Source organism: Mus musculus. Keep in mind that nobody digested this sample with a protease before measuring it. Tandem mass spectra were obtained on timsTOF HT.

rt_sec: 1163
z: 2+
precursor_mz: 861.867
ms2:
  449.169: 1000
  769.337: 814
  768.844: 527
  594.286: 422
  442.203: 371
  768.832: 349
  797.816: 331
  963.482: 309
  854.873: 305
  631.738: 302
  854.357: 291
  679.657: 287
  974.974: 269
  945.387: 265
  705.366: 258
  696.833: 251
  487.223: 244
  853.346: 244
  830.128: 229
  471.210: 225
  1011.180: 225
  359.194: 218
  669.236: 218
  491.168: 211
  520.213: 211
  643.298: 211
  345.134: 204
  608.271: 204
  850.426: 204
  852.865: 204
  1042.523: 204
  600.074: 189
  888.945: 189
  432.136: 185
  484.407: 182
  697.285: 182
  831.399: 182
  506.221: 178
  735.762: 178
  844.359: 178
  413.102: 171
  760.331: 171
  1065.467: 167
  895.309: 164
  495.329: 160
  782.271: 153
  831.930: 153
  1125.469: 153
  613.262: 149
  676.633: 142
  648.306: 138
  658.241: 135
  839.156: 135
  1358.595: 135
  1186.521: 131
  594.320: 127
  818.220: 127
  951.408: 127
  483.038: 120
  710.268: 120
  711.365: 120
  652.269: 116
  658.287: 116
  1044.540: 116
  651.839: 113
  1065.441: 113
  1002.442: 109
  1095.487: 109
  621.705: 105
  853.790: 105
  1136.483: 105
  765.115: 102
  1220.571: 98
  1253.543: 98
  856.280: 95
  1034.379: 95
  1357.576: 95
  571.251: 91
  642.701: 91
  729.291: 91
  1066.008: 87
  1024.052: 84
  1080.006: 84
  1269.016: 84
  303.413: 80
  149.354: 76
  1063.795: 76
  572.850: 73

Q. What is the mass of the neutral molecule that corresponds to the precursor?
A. Evaluating 2 × (m/z − 1.00728) gives 1721.719 Da.

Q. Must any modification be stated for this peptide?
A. No.

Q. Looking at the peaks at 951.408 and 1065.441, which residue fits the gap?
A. The gap is 114.033, which matches asparagine (N), residue mass 114.043.

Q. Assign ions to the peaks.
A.
- y4+, 449.169
- y5+, 520.213
- y6+, 648.306
- y9+, 951.408
- y10+, 1065.441
- y12+, 1253.543
- y14++, 768.832
- b5+, 571.251
- b6+, 658.287
- y7-NH3+, 760.331
- b11-NH3+, 1186.521
- prec-H2O++, 852.865
- prec-NH3++, 853.346

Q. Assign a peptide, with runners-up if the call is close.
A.
* DAPWTSNSSEKAPDMS (confident, 99%)

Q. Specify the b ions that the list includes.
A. b5 and b6.

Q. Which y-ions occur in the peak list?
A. y4, y5, y6, y9, y10, y12 and y14.

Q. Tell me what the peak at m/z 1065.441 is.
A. The m/z 1065.441 peak is y10+, meaning the last 10 residues (NSSEKAPDMS), charge 1+.